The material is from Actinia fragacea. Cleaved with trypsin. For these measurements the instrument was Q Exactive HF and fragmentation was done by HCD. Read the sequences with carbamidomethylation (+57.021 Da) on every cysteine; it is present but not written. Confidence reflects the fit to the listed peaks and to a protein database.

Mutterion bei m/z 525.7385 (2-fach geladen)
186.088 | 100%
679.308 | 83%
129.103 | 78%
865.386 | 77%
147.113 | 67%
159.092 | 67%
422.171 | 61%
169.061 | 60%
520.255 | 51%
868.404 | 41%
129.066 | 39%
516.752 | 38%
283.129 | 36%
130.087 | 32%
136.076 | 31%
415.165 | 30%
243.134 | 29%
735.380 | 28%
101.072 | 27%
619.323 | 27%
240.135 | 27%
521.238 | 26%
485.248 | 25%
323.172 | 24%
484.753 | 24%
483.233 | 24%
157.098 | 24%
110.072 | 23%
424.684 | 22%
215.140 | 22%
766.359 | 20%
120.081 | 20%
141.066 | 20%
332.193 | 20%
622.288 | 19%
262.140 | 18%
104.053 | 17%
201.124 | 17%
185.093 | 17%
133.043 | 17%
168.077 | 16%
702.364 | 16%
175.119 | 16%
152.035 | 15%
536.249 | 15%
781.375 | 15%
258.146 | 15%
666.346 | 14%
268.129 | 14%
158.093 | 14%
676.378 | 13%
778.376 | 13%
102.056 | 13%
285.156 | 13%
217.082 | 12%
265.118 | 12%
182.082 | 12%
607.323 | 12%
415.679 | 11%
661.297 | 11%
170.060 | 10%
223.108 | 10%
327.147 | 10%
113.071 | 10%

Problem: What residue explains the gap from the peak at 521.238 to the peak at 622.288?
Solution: The distance between the peaks is 101.050, which fits the residue mass of threonine (T), 101.048.

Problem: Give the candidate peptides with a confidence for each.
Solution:
  GQWGTVCDK [0.99]

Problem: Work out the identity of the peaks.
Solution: 186.09 is b(2); 679.31 is y(6); 129.10 is y(1)-H2O; 865.39 is y(7); 147.11 is y(1); 159.09 is imm. W; 422.17 is y(3); 169.06 is b(2)-NH3; 130.09 is y(1)-NH3; 101.07 is imm. Q; 240.14 is GTV-H2O internal; 521.24 is y(4); 424.68 is y(7)-NH3++; 622.29 is y(5); 262.14 is y(2); 133.04 is imm. C(cam); 168.08 is b(2)-H2O; 258.15 is GTV internal; 158.09 is a(2); 661.30 is y(6)-H2O

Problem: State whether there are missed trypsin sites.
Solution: No missed sites.